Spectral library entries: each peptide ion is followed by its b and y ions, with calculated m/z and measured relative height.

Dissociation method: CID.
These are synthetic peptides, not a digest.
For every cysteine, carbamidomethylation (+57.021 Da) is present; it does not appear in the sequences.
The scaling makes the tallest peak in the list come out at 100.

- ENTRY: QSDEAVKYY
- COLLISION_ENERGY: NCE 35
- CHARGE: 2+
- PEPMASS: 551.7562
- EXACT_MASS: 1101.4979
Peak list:
182.081 17 y1
345.145 44 y2
444.211 6 y7++
460.167 3 b4
461.219 11 b8++
473.239 100 y3
572.308 31 y4
630.273 19 b6
643.345 22 y5
758.368 17 b7
772.388 6 y6
887.415 11 y7
921.431 14 b8

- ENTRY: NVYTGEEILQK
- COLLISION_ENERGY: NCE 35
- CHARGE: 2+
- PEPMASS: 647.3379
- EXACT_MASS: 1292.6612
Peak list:
214.119 15 b2
275.171 4 y2
377.182 19 b3
388.255 9 y3
478.230 12 b4
501.340 6 y4
535.251 1 b5
540.782 19 y9++
590.316 3 y10++
630.382 11 y5
664.294 2 b6
759.425 5 y6
793.336 4 b7
816.446 31 y7
906.420 8 b8
917.494 44 y8
1019.504 7 b9
1080.557 100 y9
1147.563 8 b10

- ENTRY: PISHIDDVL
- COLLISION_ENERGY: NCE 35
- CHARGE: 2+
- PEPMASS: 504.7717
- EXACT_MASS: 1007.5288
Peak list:
211.144 2 b2
231.170 5 y2
332.177 3 b6++
346.197 2 y3
389.690 76 b7++
399.703 1 y7++
435.235 5 b4
439.224 100 b8++
456.245 1 y8++
461.224 6 y4
548.319 10 b5
574.308 2 y5
663.346 8 b6
778.373 32 b7
798.399 6 y7
877.441 63 b8

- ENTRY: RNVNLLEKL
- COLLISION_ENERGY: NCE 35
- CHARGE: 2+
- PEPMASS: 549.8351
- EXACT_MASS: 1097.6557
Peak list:
260.197 16 y2
355.719 2 b6++
370.220 2 b3
389.239 6 y3
420.240 1 b7++
484.263 12 b4
502.324 4 y4
597.347 22 b5
615.408 2 y5
710.431 62 b6
839.473 100 b7
967.568 5 b8

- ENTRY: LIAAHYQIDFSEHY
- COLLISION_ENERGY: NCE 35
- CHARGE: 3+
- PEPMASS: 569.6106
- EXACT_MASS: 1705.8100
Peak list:
182.081 1 y1
227.175 6 b2
399.159 3 y6++
455.761 2 b8++
506.309 1 b5
513.274 7 b9++
535.215 4 y4
601.262 1 y9++
669.372 2 b6
682.283 4 y5
705.310 5 y11++
740.828 100 y12++
763.375 8 b13++
797.310 16 y6
910.515 3 b8

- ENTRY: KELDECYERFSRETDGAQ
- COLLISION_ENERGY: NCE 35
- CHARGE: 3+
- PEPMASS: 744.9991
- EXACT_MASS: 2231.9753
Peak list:
258.145 3 b2
275.135 1 y3
371.229 1 b3
469.700 3 b7++
486.256 4 b4
583.781 5 y10++
612.272 2 b9++
615.298 5 b5
648.302 9 y11++
729.834 6 y12++
776.353 1 y7
809.849 9 y13++
863.385 3 y8
874.371 42 y14++
922.418 2 b14++
931.884 20 y15++
979.931 34 b15++
988.426 70 y16++
1008.442 2 b16++
1010.454 3 y9
1043.960 63 b17++
1052.948 100 y17++
1067.435 3 b8

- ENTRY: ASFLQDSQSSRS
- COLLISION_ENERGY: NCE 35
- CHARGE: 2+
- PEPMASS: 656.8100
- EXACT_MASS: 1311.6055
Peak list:
262.151 13 y2
306.145 16 b3
326.156 3 y6++
349.183 13 y3
383.670 3 y7++
419.229 22 b4
436.215 46 y4
447.699 6 y8++
504.241 18 y9++
547.287 36 b5
564.274 19 y5
577.775 36 y10++
604.289 100 b11++
621.291 19 y11++
651.306 15 y6
662.314 1 b6
749.346 10 b7
766.333 67 y7
877.405 25 b8
894.391 73 y8
964.437 13 b9
1007.475 18 y9
1051.469 16 b10
1154.544 3 y10

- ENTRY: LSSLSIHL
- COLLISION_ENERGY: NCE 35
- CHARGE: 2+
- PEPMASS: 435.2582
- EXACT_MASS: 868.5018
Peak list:
132.102 2 y1
201.123 41 b2
269.161 6 y2
288.155 2 b3
335.200 6 y6++
369.711 16 b7++
378.716 4 y7++
382.245 8 y3
401.239 6 b4
469.277 31 y4
582.361 12 y5
669.393 100 y6
738.414 10 b7
756.425 20 y7

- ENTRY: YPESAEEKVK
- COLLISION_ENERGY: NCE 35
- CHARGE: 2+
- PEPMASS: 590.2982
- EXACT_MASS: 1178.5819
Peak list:
246.181 3 y2
261.123 7 b2
374.276 5 y3
390.166 7 b3
460.240 6 y8++
477.198 2 b4
503.319 9 y4
508.767 100 y9++
517.245 3 b9++
548.235 2 b5
632.361 7 y5
677.278 4 b6
703.398 10 y6
790.430 31 y7
806.320 4 b7
919.473 26 y8
934.415 6 b8
1016.526 8 y9
1033.484 13 b9

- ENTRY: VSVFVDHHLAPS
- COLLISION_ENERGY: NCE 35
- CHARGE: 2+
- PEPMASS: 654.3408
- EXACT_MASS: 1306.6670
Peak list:
203.103 21 y2
274.140 6 y3
433.245 2 b4
461.233 2 b8++
511.756 4 y9++
517.775 7 b9++
524.283 2 y5
532.313 2 b5
553.293 44 b10++
561.291 6 y10++
601.819 17 b11++
604.807 5 y11++
661.342 2 y6
776.369 6 y7
784.399 2 b7
875.437 6 y8
921.458 6 b8
1022.505 6 y9
1034.542 20 b9
1105.579 100 b10

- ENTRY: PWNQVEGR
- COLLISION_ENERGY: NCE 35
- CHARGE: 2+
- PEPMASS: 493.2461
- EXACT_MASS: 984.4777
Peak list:
232.140 17 y2
284.139 35 b2
361.183 13 y3
398.182 10 b3
444.720 5 y7++
460.251 15 y4
526.241 7 b4
588.310 14 y5
625.309 5 b5
702.353 100 y6
754.352 10 b6
888.432 14 y7

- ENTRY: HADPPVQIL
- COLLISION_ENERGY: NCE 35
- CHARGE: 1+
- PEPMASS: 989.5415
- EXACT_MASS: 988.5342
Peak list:
569.366 2 y5
617.304 5 b6
666.419 100 y6
745.363 11 b7
781.445 8 y7
858.447 24 b8

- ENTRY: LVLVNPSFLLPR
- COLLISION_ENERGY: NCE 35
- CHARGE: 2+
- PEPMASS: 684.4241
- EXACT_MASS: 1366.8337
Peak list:
213.160 9 b2
272.172 17 y2
326.244 20 b3
385.256 15 y3
425.312 15 b4
472.272 8 y8++
498.340 6 y4
521.806 14 y9++
539.355 25 b5
578.348 41 y10++
627.882 2 y11++
636.408 2 b6
645.408 4 y5
732.440 4 y6
829.493 100 y7
870.508 3 b8
943.536 80 y8
983.592 9 b9
1042.604 27 y9
1096.677 14 b10
1155.688 17 y10